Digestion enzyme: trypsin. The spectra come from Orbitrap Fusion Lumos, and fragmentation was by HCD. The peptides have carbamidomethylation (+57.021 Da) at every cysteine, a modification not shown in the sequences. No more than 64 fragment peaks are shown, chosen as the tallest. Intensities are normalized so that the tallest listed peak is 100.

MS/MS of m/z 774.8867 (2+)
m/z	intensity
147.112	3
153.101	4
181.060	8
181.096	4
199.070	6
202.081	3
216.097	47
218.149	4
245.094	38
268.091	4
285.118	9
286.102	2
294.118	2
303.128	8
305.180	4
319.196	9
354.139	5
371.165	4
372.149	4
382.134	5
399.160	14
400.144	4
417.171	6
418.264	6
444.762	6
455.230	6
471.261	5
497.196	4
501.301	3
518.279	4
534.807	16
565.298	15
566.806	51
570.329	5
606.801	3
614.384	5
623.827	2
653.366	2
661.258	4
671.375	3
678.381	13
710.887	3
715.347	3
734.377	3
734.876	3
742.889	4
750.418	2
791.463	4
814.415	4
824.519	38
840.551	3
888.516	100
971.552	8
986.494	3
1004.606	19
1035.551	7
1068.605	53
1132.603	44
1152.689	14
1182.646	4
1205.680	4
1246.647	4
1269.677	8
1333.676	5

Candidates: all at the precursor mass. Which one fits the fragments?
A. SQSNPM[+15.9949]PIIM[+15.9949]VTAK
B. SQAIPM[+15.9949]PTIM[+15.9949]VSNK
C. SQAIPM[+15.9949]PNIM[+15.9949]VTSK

A = SQSNPM[+15.9949]PIIM[+15.9949]VTAK.

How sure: near certain, 99%
Interpreted peaks: 147.112 -> y1, 199.070 -> b2-NH3, 202.081 -> internal SN, 216.097 -> b2, 218.149 -> y2, 245.094 -> internal PM[+15.9949], 285.118 -> b3-H2O, 286.102 -> b3-NH3, 303.128 -> b3, 319.196 -> y3, 399.160 -> b4-H2O, 400.144 -> b4-NH3, 417.171 -> b4, 418.264 -> y4, 444.762 -> y8++, 455.230 -> internal PM[+15.9949]PI, 471.261 -> internal M[+15.9949]PII, 497.196 -> b5-NH3, 501.301 -> y5-CH4SO, 518.279 -> y9++, 534.807 -> y10-CH4SO++, 565.298 -> y5, 566.806 -> y10++, 570.329 -> internal PIIM[+15.9949]V, 614.384 -> y6-CH4SO, 623.827 -> y11++, 661.258 -> b6, 671.375 -> internal PIIM[+15.9949]VT, 678.381 -> y6, 715.347 -> internal PM[+15.9949]PIIM[+15.9949], 742.889 -> p-CH4SO++, 791.463 -> y7, 824.519 -> y8-CH4SO, 888.516 -> y8, 971.552 -> y9-CH4SO, 1035.551 -> y9, 1068.605 -> y10-CH4SO, 1132.603 -> y10, 1182.646 -> y11-CH4SO, 1246.647 -> y11, 1269.677 -> y12-CH4SO, 1333.676 -> y12